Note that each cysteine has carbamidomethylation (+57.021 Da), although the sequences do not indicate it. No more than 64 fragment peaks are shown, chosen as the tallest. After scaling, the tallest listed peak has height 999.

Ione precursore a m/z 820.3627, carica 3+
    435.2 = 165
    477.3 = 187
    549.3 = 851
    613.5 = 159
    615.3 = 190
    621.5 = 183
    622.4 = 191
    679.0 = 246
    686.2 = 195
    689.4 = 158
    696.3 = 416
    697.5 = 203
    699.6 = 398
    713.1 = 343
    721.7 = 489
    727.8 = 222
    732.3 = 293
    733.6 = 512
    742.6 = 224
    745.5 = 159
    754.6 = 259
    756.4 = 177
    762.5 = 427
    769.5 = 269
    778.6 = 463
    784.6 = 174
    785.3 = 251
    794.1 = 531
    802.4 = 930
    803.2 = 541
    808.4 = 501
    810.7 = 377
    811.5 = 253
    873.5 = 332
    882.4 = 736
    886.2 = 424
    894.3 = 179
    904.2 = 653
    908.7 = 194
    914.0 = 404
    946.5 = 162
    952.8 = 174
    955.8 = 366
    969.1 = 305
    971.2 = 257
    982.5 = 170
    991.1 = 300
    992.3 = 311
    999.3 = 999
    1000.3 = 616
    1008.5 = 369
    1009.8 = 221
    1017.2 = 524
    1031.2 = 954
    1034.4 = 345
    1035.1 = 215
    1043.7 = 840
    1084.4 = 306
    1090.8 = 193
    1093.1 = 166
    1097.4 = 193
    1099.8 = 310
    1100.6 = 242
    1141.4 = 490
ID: EMLSGDTAVIAETGDSWFNCQK
Est. probability: 99%
Molecular formula: C104H159N27O38S2; Calculated mass: 2458.0781 Da; Precursor error: -4.8 ppm; From protein: Pyruvate decarboxylase 1 (PDC1, Q0DHF6); Protein positions: 418-439
Peak identities:
| m/z | ion |
|---|---|
| 435.2 | y3 |
| 549.3 | y4 |
| 615.3 | b6-H2O |
| 686.2 | y11²⁺ |
| 696.3 | y5 |
| 697.5 | y5 M+1 |
| 721.7 | y12²⁺ |
| 769.5 | y13-H2O²⁺ |
| 778.6 | y13²⁺ |
| 873.5 | b17-H2O²⁺ |
| 882.4 | y6 |
| 914.0 | y16²⁺ |
| 955.8 | b18²⁺ |
| 991.1 | y18-H2O²⁺ |
| 1043.7 | y19²⁺ |
| 1084.4 | y8 |
| 1093.1 | b20²⁺ |
| 1099.8 | y20²⁺ |
| 1141.4 | y9 |

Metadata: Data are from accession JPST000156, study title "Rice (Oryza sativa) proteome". This one is from Oryza sativa. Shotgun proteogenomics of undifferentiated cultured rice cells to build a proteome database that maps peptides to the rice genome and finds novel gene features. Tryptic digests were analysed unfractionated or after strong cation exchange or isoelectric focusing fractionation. Sample conditions: material: undifferentiated cultured cells; extract: tryptic digest; fraction: IEF fraction 1. Proteins were subjected to digestion with trypsin. Instrument for these spectra: LTQ Orbitrap. Fragment tolerance: 0.5 m/z.